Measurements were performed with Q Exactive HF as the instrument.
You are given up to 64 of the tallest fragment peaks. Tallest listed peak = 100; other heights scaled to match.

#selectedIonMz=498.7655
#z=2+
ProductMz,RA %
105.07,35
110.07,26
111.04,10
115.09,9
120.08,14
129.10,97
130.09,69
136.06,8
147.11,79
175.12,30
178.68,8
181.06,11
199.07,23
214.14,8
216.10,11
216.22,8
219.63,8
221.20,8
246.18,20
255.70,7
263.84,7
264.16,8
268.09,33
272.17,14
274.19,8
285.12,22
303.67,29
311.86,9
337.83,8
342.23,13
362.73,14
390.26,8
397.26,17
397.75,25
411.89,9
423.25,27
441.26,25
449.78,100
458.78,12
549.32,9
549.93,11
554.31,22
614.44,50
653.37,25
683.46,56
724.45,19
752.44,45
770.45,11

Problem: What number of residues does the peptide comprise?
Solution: Residue count: 8.

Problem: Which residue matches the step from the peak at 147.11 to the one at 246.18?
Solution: A gap of 99.07 fits valine (V), residue mass 99.07.

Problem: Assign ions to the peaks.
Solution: y(1) (147.11), y(2) (246.18), y(5) (614.44), b(2) (216.10), y(1)-H2O (129.10), y(1)-NH3 (130.09), y(6)-H3PO4 (683.46), y(6)-H3PO4^2 (342.23), b(2)-NH3 (199.07), b(3)-H3PO4 (285.12), b(5)-H3PO4 (554.31), b(6)-H3PO4 (653.37), b(7)-H3PO4 (752.44), prec-H3PO4^2 (449.78)

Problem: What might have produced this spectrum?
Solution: SQS(+79.97)LRVVK
P(correct): 0.99

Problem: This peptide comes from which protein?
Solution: Receptor expression-enhancing protein 4 (REEP4, Q9H6H4), residues 222 to 229.